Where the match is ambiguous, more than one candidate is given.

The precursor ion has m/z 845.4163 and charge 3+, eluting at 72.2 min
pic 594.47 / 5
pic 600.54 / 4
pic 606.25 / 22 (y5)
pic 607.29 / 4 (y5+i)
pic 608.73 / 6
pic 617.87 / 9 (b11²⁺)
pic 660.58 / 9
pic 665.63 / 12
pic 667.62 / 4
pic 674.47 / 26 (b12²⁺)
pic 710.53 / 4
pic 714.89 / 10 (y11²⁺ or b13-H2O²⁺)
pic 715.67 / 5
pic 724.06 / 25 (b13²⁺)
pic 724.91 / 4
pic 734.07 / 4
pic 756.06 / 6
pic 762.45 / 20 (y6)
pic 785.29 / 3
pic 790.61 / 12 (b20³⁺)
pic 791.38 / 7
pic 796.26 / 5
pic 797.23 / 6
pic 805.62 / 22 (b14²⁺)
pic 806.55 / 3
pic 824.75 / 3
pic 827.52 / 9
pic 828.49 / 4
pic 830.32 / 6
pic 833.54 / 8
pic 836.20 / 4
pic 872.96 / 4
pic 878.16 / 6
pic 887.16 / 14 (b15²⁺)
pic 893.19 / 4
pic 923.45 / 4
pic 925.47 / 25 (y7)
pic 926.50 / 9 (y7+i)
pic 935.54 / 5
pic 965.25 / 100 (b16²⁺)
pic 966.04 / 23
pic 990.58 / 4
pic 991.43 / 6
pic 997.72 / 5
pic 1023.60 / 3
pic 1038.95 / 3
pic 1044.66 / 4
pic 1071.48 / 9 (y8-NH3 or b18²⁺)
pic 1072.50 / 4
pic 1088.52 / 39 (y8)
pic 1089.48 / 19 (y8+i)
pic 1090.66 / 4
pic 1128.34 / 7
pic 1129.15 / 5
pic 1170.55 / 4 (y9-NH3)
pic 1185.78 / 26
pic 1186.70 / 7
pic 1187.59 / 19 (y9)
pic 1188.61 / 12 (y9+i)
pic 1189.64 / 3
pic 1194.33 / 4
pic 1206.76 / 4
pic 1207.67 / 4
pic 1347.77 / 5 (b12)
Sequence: VPFKFDDLGSQIVYYRPDNNF, 0.99
Mods: none
Theoretical neutral mass: 2533.2278 Da
Precursor mass error: -0.3 ppm
Share of listed intensity explained: 61%
Cleavages seen: 7 of 20
Precursor neutral mass: 2533.227 Da
Order taken from the database: V1-Q11, P17-N20

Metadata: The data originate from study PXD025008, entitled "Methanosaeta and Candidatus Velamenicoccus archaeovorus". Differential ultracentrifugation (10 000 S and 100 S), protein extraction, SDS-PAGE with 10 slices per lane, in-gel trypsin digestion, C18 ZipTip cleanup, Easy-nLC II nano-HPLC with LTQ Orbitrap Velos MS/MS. Sample conditions: run type: fraction series; organism: Methanosaeta and Candidatus Velamenicoccus archaeovorus (enrichment culture); material: cells; medium: methanogenic medium with limonene as carbon source; extract: 10 000 S pellet (10kS cells); fraction: gel slice 01. The proteins were cleaved with trypsin. MS/MS on LTQ Orbitrap Velos, fragmentation by CID. Fragment tolerance: 0.5 m/z.